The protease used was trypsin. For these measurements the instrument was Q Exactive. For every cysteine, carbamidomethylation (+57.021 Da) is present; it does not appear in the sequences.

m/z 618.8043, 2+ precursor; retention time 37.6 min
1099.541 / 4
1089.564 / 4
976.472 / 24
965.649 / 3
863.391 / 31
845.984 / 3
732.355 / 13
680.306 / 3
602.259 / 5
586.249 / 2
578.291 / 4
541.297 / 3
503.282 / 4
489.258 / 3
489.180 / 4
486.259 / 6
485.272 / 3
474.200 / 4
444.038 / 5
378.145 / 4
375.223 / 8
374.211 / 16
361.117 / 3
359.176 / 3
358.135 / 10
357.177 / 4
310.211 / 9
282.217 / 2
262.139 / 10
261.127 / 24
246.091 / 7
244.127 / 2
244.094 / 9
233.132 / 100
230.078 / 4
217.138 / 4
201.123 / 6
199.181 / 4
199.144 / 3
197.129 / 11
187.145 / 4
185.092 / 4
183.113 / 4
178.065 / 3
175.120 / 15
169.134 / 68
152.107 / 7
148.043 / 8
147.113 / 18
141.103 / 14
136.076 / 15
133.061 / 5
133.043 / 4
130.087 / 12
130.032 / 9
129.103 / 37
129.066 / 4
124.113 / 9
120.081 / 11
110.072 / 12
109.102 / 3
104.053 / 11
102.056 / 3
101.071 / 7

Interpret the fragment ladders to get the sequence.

For the precursor at m/z 618.8043 in charge state 2+, the neutral mass is 1235.594 Da.

For the y series, read from the C-terminus and start from water plus a proton (19.018):
y1 147.113: +128.095 = K
y2 262.139: +115.026 = D
y3 375.223: +113.084 = L/I
y4 503.282: +128.059 = Q
y6 732.355: +229.073 = a gap that fits D + N (order open)
y7 863.391: +131.036 = M
y8 976.472: +113.081 = L/I
y9 1089.564: +113.092 = L/I
Step from the final y ion to the whole peptide (MH+): 147.04 = M(+15.99)

Here is the b series, read from the N-terminus and starting from a proton (1.007):
b2 261.127: +260.120 = a gap that fits L/I + M(+15.99), or P + Y (order open)
b3 374.211: +113.084 = L/I

These singly charged ions give only part of the sequence: M(+15.99)LLM(229.073 Da)QLDK. Mass does not tell L from I, so L stands for either.

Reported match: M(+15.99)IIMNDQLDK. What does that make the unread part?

The gap of 229.073 is ND, calculated 229.070.
Total: 1235.589 Da calculated, 1235.594 Da from the precursor.

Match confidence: high, 99%
Annotated peaks: y1 147.113, y2 262.139, y3 375.223, y4 503.282, y6 732.355, y7 863.391, y8 976.472, y9 1089.564, b2 261.127, b3 374.211, y1-18 129.103, y1-17 130.087, y2-18 244.127, y4-18 485.272, y4-17 486.259, b2-64 197.129, b3-64 310.211, b5-17 602.259, a2 233.132, int ND 230.078, int DQ 244.094, int MN 246.091, int DQL 357.177, int NDQ 358.135, int IMN 359.176, int MND 361.117, int IMND 474.200, imm. Q 101.071, imm. M 104.053